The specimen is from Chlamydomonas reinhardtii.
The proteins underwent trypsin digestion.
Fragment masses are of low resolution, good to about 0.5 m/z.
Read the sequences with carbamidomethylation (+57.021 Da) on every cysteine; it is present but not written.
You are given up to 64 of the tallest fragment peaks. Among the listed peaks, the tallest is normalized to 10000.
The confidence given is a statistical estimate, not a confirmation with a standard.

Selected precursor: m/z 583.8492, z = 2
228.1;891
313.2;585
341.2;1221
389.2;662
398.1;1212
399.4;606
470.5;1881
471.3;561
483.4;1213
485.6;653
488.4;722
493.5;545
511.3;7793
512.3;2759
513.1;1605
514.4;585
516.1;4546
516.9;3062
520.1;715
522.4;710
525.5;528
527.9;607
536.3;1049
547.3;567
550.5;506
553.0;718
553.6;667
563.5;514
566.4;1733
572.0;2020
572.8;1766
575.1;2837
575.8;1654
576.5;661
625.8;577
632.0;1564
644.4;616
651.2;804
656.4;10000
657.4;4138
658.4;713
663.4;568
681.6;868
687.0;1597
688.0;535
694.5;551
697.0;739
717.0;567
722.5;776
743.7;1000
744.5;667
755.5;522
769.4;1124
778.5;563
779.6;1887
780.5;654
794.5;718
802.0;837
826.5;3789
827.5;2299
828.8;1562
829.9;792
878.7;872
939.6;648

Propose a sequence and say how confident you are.
GGIIGIPAVANGK (confidence 99%)

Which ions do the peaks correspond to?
{"389.2": "y4", "488.4": "y5", "656.4": "y7", "769.4": "y8", "826.5": "y9", "939.6": "y10", "470.5": "y10^2", "228.1": "b3", "341.2": "b4", "398.1": "b5", "511.3": "b6", "778.5": "b9", "313.2": "a4", "575.1": "precursor-H2O^2", "512.3": "b6 isotope", "657.4": "y7 isotope", "827.5": "y9 isotope"}

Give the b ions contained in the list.
b3, b4, b5, b6 and b9.

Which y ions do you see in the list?
y4, y5, y7, y8, y9 and y10.

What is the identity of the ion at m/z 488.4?
For m/z 488.4, the assignment is y5: the last 5 residues (VANGK), charge 1+.

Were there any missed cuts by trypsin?
None.